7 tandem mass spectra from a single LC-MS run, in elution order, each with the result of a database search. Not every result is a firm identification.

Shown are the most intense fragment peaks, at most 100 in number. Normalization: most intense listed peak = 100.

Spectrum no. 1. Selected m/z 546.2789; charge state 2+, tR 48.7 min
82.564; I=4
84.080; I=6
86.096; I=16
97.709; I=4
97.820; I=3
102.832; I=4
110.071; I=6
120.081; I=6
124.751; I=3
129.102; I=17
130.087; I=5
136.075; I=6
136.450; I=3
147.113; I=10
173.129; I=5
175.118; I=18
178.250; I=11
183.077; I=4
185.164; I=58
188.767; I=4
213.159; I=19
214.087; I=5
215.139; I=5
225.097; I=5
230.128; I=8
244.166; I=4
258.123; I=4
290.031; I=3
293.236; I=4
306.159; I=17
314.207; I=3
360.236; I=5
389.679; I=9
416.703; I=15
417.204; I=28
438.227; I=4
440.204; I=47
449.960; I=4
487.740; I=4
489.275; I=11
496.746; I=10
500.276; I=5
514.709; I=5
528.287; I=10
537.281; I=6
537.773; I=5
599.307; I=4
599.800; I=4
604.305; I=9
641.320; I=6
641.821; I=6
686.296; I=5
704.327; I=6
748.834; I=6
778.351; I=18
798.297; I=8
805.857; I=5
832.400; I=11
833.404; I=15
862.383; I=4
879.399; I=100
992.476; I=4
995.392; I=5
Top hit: VITC[+71.0371]DEGKR
Match probability: 0.90
What each peak is:
  84.080 immonium K-NH3
  86.096 immonium L/I
  175.118 y1+
  185.164 a2+
  213.159 b2+
  215.139 internal IT
  314.207 b3+
  360.236 y3+
  389.679 y6++
  440.204 y7++
  487.740 y8-H2O++
  489.275 y4+
  496.746 y8++
  537.773 precursor-NH3++
  604.305 y5+
  778.351 y6+
  862.383 y7-NH3+
  879.399 y7+
  992.476 y8+

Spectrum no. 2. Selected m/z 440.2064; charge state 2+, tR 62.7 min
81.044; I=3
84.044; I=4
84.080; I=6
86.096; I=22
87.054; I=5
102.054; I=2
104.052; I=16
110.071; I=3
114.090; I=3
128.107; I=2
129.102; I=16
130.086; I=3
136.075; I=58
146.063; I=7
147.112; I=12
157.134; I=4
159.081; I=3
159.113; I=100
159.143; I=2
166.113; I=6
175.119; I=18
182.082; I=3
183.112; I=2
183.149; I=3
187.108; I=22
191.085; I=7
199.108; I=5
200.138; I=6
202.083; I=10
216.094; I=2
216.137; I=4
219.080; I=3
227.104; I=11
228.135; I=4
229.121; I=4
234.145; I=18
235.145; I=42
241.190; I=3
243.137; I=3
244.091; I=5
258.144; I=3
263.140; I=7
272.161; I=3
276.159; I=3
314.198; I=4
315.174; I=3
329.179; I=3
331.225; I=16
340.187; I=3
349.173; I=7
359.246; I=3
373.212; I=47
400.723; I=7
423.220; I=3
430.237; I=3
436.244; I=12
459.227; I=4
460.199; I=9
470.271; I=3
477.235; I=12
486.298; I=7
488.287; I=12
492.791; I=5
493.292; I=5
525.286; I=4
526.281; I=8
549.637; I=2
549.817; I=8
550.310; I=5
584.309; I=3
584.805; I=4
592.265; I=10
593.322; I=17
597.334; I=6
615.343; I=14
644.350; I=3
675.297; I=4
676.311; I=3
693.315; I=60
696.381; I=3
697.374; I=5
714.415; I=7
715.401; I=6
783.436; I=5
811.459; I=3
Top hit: SVTDQDSK
Match probability: 0.99
Theoretical neutral mass: 878.3981 Da
What each peak is:
  84.044 immonium Q-NH3
  84.080 immonium K-NH3
  129.102 y1-H2O+
  130.086 y1-NH3+
  147.112 y1+
  159.113 a2+
  187.108 b2+
  216.137 y2-H2O+
  234.145 y2+
  349.173 y3+
  459.227 y4-H2O+
  460.199 y4-NH3+
  477.235 y4+
  592.265 y5+
  675.297 y6-H2O+
  693.315 y6+

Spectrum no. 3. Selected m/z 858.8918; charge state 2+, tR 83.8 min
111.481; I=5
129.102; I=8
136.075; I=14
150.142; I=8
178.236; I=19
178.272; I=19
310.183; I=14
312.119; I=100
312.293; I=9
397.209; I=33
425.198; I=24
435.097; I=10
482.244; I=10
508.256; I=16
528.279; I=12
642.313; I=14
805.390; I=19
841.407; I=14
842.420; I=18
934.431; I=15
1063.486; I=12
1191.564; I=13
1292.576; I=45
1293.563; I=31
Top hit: unidentified

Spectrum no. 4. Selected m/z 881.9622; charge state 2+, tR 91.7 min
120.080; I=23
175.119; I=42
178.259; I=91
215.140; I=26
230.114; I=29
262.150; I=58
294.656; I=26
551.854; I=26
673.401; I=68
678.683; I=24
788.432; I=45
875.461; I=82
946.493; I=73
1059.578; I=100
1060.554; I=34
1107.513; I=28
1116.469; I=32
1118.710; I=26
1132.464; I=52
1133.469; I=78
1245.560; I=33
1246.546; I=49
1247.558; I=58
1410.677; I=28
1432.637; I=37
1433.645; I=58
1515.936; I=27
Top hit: TSLSDSLLASN[Deamidated]GIISQR
Match probability: 0.90
Theoretical neutral mass: 1761.9109 Da
What each peak is:
  175.119 y1+
  673.401 y6+
  788.432 y7+
  875.461 y8+
  946.493 y9+
  1059.578 y10+

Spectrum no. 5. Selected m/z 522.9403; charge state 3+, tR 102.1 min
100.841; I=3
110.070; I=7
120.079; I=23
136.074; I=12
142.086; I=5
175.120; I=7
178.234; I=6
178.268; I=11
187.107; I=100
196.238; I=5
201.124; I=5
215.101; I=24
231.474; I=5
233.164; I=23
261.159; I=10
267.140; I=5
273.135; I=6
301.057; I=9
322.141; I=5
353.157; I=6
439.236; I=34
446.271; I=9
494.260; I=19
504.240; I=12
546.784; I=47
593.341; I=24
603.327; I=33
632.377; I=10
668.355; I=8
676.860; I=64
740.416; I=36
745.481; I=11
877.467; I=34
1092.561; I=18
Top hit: DVFLSQHFFTGLR
Match probability: 0.75
What each peak is:
  110.070 immonium H
  120.079 immonium F
  175.120 y1+
  187.107 a2+
  201.124 internal LS
  215.101 b2+
  233.164 internal FL-CO
  261.159 internal FL
  353.157 internal SQH
  439.236 y7++
  446.271 y4+
  494.260 y8-H2O++
  546.784 y9++
  593.341 y5+
  603.327 y10++
  668.355 y11-NH3++
  676.860 y11++
  740.416 y6+
  877.467 y7+
  1092.561 y9+

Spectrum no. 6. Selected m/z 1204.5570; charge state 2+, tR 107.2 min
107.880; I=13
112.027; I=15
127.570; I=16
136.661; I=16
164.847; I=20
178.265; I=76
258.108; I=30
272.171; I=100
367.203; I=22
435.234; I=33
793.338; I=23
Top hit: AGEALGETANEERTLTEDM[Oxidation]TPR with an M+1 precursor
Match probability: 0.60
What each peak is:
  258.108 b3+
  272.171 y2+

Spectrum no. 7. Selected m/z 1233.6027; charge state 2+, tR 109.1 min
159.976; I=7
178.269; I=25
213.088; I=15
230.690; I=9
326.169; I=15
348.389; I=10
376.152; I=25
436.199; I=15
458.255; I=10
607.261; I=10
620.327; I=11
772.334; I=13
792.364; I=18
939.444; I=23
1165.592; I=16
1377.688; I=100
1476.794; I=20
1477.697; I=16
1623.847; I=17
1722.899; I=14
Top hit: FASAGYM[Oxidation]VFVPDILFGDAISSDK
Match probability: 0.90
Theoretical neutral mass: 2465.1825 Da
What each peak is:
  213.088 internal PD
  326.169 internal PDI
  436.199 y4+
  620.327 y6+
  792.364 y8+
  939.444 y9+
  1165.592 y11+
  1377.688 y13+
  1623.847 y15+
  1722.899 y16+

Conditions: Yeast (Saccharomyces cerevisiae) strains expressing HA-tagged Tom40 or a Tom40-18 variant were compared with a pdr5-deletion strain carrying the empty p426-ADH vector, four replicates each. The design likely probes proteins associated with the mitochondrial outer membrane translocase Tom40. Conditions of this sample: organism: Saccharomyces cerevisiae. Digestion enzyme: trypsin. The method of fragmentation was HCD.